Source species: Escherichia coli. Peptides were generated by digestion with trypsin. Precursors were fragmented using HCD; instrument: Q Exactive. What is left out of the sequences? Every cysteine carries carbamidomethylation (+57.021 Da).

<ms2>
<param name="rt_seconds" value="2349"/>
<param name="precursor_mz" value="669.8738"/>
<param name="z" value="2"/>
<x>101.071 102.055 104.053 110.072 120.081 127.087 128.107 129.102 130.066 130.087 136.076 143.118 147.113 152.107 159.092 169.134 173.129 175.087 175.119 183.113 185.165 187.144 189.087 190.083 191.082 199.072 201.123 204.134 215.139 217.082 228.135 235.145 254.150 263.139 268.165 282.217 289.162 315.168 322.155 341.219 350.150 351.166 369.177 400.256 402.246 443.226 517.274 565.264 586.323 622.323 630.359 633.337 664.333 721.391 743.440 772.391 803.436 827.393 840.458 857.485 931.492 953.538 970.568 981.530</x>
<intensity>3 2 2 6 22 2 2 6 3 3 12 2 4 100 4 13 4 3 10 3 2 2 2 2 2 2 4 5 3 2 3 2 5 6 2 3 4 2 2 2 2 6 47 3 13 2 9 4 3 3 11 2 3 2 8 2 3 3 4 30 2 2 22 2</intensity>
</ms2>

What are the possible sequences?
DGK[+68.0262]INLLDLNR
Certainty: 0.99

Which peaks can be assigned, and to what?
| m/z | ion |
|---|---|
| 175.12 | y1 |
| 289.16 | y2 |
| 341.22 | INL internal |
| 351.17 | b3-H2O |
| 369.18 | b3 |
| 402.25 | y3 |
| 517.27 | y4 |
| 630.36 | y5 |
| 743.44 | y6 |
| 840.46 | y7-NH3 |
| 857.49 | y7 |
| 953.54 | y8-NH3 |
| 970.57 | y8 |

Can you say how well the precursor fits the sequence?
Calc. m/z 669.8724, error +2.0 ppm.

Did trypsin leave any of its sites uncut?
No, none.